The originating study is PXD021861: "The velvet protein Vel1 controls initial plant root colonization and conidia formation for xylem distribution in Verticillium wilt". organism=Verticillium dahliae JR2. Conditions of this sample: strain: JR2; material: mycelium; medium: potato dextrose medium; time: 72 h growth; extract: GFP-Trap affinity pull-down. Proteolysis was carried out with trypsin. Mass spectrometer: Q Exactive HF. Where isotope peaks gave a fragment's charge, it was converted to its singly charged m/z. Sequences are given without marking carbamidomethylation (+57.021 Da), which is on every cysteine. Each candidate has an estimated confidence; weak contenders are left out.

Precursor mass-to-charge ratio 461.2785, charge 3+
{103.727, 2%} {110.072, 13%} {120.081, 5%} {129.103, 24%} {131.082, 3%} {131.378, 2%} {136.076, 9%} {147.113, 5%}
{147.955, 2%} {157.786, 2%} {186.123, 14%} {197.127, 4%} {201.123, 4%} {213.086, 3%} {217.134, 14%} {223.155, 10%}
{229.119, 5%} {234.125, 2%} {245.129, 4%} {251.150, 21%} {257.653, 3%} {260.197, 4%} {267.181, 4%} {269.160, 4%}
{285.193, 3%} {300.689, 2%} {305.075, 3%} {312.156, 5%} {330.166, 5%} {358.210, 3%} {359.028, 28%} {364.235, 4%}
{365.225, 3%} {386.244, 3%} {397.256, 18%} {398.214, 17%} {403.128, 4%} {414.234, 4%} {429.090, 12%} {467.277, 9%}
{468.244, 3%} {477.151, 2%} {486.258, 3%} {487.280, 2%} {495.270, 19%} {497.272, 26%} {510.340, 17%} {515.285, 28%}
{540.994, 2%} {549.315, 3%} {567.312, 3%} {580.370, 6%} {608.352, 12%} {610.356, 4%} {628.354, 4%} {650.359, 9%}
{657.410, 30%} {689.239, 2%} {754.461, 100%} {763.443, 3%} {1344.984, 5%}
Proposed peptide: GKVETIPFLHLK - confident
Mods: none
Calculated mass: 1380.8129 Da
Error: +0.5 ppm
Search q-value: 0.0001
Observed mass: 1380.814 Da
Residues whose order the peaks leave open: G1-K2
Marked peaks:
y6	754.461
y5	657.410
b5	515.285
b5-H2O	497.272
y1-H2O	129.103
int(LH)	251.150
int(PFLH)	495.270
y3	397.256
y4	510.340
int(PF-CO)	217.134
b2	186.123
imm(H)	110.072
int(PFLHL)	608.352
int(LH-CO)	223.155
int(VE)	229.119
y1	147.113
int(VET)	330.166
int(VET-H2O)	312.156
imm(F)	120.081
y2	260.197
b3-H2O	267.181
b4	414.234
int(PF)	245.129
int(VE-CO)	201.123
b6-H2O	610.356
int(LHL)	364.235
b3	285.193
int(IPF)	358.210
y9^2+	549.315